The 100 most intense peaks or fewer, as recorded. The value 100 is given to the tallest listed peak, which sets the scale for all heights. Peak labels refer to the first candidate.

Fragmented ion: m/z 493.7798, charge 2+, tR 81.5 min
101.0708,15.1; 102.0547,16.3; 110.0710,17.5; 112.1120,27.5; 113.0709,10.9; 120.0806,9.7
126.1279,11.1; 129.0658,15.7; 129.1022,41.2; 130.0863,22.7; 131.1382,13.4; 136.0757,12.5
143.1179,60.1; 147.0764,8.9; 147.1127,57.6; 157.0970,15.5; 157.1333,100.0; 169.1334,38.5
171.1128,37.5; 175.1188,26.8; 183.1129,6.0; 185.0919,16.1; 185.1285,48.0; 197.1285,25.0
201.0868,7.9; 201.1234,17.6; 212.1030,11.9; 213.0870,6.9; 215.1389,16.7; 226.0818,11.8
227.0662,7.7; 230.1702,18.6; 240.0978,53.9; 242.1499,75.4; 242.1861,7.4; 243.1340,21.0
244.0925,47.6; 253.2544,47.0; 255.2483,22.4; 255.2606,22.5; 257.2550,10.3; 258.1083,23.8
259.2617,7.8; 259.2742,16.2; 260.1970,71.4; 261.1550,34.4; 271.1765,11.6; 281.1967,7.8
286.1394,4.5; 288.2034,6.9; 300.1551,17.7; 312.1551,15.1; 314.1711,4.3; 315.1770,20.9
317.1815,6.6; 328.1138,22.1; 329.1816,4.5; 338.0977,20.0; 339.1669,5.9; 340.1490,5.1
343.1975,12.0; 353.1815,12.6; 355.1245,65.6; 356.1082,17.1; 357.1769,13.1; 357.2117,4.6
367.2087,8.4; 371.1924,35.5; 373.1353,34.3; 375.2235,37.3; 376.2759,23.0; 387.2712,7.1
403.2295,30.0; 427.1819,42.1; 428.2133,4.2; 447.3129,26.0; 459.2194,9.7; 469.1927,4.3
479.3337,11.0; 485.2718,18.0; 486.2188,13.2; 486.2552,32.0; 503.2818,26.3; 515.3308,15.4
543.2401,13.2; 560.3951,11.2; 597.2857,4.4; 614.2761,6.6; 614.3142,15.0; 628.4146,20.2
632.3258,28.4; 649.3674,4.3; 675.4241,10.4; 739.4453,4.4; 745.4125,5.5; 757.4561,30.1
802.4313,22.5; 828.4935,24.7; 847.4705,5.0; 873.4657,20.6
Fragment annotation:
147.11 → y1 +K
260.20 → y2 +L
375.22 → y3 +D
503.28 → y4 +Q
632.33 → y5 +E
745.41 → y6 +L
802.43 → y7 +G
873.47 → y8 +A
185.13 → b2 +IA
242.15 → b3 +G
129.10 → y1-H2O
130.09 → y1-NH3
242.19 → y2-H2O
357.21 → y3-H2O
485.27 → y4-H2O
486.26 → y4-NH3
614.31 → y5-H2O
157.13 → a2
300.16 → int(GLE)
353.18 → int(LEQ-H2O)
355.12 → int(EQD-H2O)
357.18 → int(QDL)
371.19 → int(LEQ)
373.14 → int(EQD)
428.21 → int(GLEQ)
486.22 → int(LEQD)
101.07 → immonium Q
102.05 → immonium E
Possible peptides:
- IAGLEQDLK - near certain, 99%
Chemical formula: C43H75N11O15 | Calculated mass: 985.5444 Da | Precursor error: +0.6 ppm | Cleavages seen: 8 of 8 | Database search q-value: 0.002 | Source protein: Transforming growth factor-beta-induced protein (MGAL_10B071309, A0A8B6C1U1) | Residues: 207-215 | Organism: Mytilus galloprovincialis | Stretches of unproven order: none

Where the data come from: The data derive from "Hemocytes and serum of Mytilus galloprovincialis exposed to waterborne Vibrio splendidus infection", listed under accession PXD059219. This sample is of Mytilus galloprovincialis origin. The sample: run type: fraction series; material: hemocytes; tmt mix: 5 control and 5 Vibrio splendidus infected pools; fraction: high pH fraction 1. The proteins were cleaved with trypsin. Which instrument? LTQ Orbitrap Elite.